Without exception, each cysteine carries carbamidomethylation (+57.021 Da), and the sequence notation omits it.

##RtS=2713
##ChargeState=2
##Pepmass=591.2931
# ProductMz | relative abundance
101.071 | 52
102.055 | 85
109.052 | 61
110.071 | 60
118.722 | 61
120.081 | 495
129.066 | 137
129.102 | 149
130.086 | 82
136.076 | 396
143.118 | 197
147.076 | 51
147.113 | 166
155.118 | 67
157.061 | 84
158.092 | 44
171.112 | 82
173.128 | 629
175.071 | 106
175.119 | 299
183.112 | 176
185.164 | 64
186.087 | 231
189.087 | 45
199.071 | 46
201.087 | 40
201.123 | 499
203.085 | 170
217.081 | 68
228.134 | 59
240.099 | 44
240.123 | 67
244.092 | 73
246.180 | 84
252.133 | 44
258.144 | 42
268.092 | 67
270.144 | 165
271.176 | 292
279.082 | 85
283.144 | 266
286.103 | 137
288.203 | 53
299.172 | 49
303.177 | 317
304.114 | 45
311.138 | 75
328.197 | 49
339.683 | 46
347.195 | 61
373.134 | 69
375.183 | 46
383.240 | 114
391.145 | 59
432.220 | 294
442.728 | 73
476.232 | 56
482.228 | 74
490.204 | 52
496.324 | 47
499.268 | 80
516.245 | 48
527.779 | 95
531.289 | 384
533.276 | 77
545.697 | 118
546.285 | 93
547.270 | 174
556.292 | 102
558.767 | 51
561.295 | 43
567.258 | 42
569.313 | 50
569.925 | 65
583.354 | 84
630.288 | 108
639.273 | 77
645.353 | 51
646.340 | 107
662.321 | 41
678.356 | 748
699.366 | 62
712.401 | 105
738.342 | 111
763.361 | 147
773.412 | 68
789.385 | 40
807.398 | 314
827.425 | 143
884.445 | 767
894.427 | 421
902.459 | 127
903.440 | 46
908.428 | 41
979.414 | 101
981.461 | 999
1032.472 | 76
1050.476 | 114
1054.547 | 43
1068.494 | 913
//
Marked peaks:
- y1 +R, 175.119
- y2 +Q, 303.177
- y3 +E, 432.220
- y4 +V, 531.289
- y5 +F, 678.356
- y5^2, 339.683
- y6 +E, 807.398
- y7 +S, 894.427
- y8 +S, 981.461
- y9 +S, 1068.494
- b2 +IS, 201.123
- b4 +SS, 375.183
- y1-NH3, 158.092
- y6-H2O, 789.385
- y8-H2O^2, 482.228
- y9-H2O, 1050.476
- b2-H2O, 183.112
- b3-H2O, 270.144
- a2, 173.128
- a4, 347.195
- int(SS-CO), 147.076
- int(SS-H2O), 157.061
- int(SS), 175.071
- int(SE-CO), 189.087
- int(SE-H2O), 199.071
- int(SE), 217.081
- int(SSE-H2O), 286.103
- int(SSE), 304.114
- int(SSSE), 391.145
- immonium Q, 101.071
- immonium E, 102.055
- immonium F, 120.081
Assignment: ISSSEFVEQR, very strong
Calculated monoisotopic mass: 1180.5724 Da
Precursor error: -0.7 ppm
Backbone bonds with an ion: 9 of 9
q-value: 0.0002
Neutral mass: 1180.572 Da

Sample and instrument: Species: Marchantia polymorpha. Conditions of this sample: run type: fraction series; material: thallus with rhizoids; pooled conditions: Tak-1, Tak-2, Mpfer-1, Mpmri-1; extract: strong cation exchange fractionation; fraction: SCX fraction 6. Proteolysis: trypsin. MS instrument: Q Exactive Plus | fragmentation: HCD.